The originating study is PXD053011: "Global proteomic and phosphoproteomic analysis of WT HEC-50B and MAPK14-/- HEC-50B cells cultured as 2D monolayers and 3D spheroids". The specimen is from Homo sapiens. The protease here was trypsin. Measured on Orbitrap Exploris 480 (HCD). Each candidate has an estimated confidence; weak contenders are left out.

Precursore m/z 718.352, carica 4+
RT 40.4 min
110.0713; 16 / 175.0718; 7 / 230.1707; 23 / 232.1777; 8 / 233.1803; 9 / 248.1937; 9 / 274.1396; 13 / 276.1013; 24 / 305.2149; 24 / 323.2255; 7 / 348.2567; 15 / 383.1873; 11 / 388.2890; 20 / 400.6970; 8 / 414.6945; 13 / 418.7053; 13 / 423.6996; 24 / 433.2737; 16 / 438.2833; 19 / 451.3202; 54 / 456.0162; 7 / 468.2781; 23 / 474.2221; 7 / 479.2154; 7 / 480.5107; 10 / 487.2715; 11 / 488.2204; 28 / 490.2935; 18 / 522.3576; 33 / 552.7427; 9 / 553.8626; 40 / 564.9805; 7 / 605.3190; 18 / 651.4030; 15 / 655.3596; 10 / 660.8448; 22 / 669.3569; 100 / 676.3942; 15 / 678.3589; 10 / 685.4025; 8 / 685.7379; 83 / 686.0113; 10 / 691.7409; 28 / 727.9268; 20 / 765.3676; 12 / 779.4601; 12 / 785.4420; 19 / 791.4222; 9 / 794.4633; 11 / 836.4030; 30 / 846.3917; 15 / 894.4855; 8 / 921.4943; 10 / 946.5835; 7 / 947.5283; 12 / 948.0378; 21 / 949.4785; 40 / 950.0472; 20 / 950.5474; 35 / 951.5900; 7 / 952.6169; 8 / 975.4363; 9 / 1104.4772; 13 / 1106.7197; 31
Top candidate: (+304.21)-GAGDGS(+79.97)DEEVDGK(+304.21)ADGAEAK(+304.21)
Confidence: 0.99
PTMs: a TMTpro tag on the N-terminus, phosphorylation on S6, a TMTpro tag on K13 and a TMTpro tag on K20; Elemental formula: C97[13C]21H192N25[15N]6O48P; Share of listed intensity explained: 24%; Cleavages seen: 10 of 19; From protein: Myosin-9 (MYH9, P35579); Protein's organism: Homo sapiens; Measured neutral mass: 2869.379 Da; Order not fixed by the main ion series: G1-A2, G5-V10, G12-A14, G16-A17
Peak assignments:
  305.2149 cleaved tag
  433.2737 b2
  451.3202 y1
  490.2935 b3
  522.3576 y2
  605.3190 b4
  651.4030 y3
  676.3942 int DGK(+304.21)A
  727.9268 y9 2+
  779.4601 y5
  785.4420 y10 2+
  846.3917 b7-H3PO4
  894.4855 y6
  975.4363 b8-H3PO4
  1104.4772 b9-H3PO4